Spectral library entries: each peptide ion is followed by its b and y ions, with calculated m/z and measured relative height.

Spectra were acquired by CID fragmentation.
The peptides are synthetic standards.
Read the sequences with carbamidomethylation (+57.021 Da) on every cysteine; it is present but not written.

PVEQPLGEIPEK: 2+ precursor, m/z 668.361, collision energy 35
197.13,6 b2
276.16,1 y2
326.17,12 b3
373.21,41 y3
441.75,5 y8^2
454.23,31 b4
486.29,23 y4
551.28,3 b5
615.33,3 y5
619.83,2 y11^2
721.39,1 b7
785.44,5 y7
850.43,16 b8
882.49,100 y8
963.51,35 b9
1010.55,15 y9
1060.57,2 b10
1139.59,38 y10
1189.61,4 b11
1238.66,3 y11

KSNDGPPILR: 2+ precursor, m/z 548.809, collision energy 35
175.12,6 y1
216.13,1 b2
288.20,5 y2
348.67,4 b7^2
401.29,1 y3
445.20,60 b4
461.75,2 b9^2
484.76,5 y9^2
498.34,4 y4
595.39,18 y5
652.41,100 y6
696.33,2 b7
767.44,11 y7
809.42,5 b8
881.48,16 y8
922.50,6 b9
968.52,41 y9

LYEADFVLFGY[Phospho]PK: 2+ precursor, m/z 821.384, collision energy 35
244.17,9 y2
277.15,18 b2
406.20,11 b3
477.23,12 b4
487.20,59 y3
544.22,82 y4
592.26,23 b5
683.31,9 y11^2
691.29,95 y5
739.33,27 b6
764.84,17 y12^2
804.37,100 y6
838.40,28 b7
903.44,57 y7
951.48,45 b8
1050.51,59 y8
1098.55,47 b9
1155.57,52 b10
1165.53,62 y9
1236.57,71 y10
1365.61,73 y11
1398.60,48 b11
1495.65,1 b12
1528.68,2 y12

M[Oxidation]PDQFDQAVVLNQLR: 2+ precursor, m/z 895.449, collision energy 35
288.20,4 y2
360.12,2 b3
416.26,9 y3
488.18,6 b4
530.30,48 y4
635.25,8 b5
643.39,84 y5
715.89,5 y12^2
742.46,100 y6
750.28,15 b6
773.40,3 y13^2
821.93,6 y14^2
841.53,45 y7
878.33,11 b7
912.56,30 y8
949.37,10 b8
1040.62,28 y9
1048.44,28 b9
1147.51,24 b10
1155.65,32 y10
1260.59,14 b11
1302.72,21 y11
1374.64,3 b12
1430.78,19 y12
1502.69,2 b13
1545.80,4 y13
1615.78,4 b14